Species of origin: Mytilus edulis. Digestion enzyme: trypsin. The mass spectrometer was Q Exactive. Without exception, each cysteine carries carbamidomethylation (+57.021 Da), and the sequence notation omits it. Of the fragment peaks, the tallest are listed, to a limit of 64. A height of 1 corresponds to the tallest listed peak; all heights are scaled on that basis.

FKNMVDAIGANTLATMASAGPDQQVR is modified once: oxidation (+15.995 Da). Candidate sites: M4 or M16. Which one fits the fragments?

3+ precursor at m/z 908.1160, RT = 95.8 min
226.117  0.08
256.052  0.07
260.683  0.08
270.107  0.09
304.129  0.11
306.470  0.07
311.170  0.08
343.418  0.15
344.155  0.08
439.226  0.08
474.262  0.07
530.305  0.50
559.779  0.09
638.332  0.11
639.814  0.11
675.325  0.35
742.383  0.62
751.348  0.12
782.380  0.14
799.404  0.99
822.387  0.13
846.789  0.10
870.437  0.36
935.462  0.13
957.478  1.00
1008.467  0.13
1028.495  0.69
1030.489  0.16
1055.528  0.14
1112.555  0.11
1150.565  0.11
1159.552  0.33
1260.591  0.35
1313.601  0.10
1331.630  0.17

Supporting ion data: y11 at 1159.552, y12 at 1260.591 and y13 at 1331.630. Fit: M4, not M16. With the modification at M4, the peptide reads FKNM(ox)VDAIGANTLATMASAGPDQQVR.

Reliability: confident, 99%
Assignments:
  226.12 internal AGP
  270.11 internal GPD
  304.13 internal ATM
  344.16 internal GANT
  530.31 y4
  639.81 b12++
  742.38 y6
  751.35 b6
  782.38 b15++
  799.40 y7
  822.39 b7
  870.44 y8
  935.46 b8
  957.48 y9
  1028.50 y10
  1030.49 b21-H2O++
  1159.55 y11
  1260.59 y12
  1313.60 y13-H2O
  1331.63 y13